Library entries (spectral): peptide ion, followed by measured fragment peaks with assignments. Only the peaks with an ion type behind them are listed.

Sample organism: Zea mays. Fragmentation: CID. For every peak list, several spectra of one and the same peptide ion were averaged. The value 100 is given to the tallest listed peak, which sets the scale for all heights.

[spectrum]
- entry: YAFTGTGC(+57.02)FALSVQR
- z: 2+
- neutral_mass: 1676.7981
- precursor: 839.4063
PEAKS
(465.2006 23) b4-H2O+
(483.2173 54) b4+
(489.2695 100) y4+
(598.2901 19) y11++
(602.3520 25) y5+
(623.2663 36) b6-H2O+
(648.8162 27) y12++
(649.3189 41) y12++ isotope
(673.3891 86) y6+
(713.3433 34) y13-H2O++
(722.3437 60) y13++
(722.8551 50) y13++ isotope
(820.4521 38) y7+
(830.3873 52) precursor-H2O++
(980.4876 42) y8+
(1037.5050 59) y9+
(1038.5092 74) y9+ isotope
(1138.5649 27) y10+
(1139.5566 31) y10+ isotope
(1195.5796 66) y11+
(1296.6154 26) y12+
Probability correct: 0.99

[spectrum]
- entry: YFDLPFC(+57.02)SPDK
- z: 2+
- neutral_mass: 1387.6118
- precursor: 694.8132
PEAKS
(283.1386 18) a2+
(311.1328 8) b2+
(359.1849 6) y3+
(425.6863 4) y7++
(426.1593 54) b3+
(446.2177 6) y4+
(511.2468 9) a4+
(539.2427 7) b4+
(606.2464 9) y5+
(704.2607 3) internal PFC(+57.02)SPD
(753.3135 10) y6+
(832.3542 3) y7-H2O+
(850.3648 100) y7+
(963.4468 15) y8+
(1078.4730 30) y9+
(1225.5389 5) y10+
Probability correct: 0.99

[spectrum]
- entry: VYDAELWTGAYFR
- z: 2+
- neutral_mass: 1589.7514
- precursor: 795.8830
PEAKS
(235.1364 16) a2+
(378.1584 18) b3+
(479.1760 19) internal YDAE
(485.2420 18) y3+
(556.2833 19) y4+
(578.2361 10) b5+
(613.2968 34) y5+
(663.3204 9) a6+
(691.3256 25) b6+
(697.3209 10) y6-NH3+
(714.3452 95) y6+
(786.8737 18) precursor-H2O++
(877.3954 14) b7+
(900.4224 100) y7+
(1013.5012 38) y8+
(1014.5017 40) y8+ isotope
(1142.5415 19) y9+
Probability correct: 0.99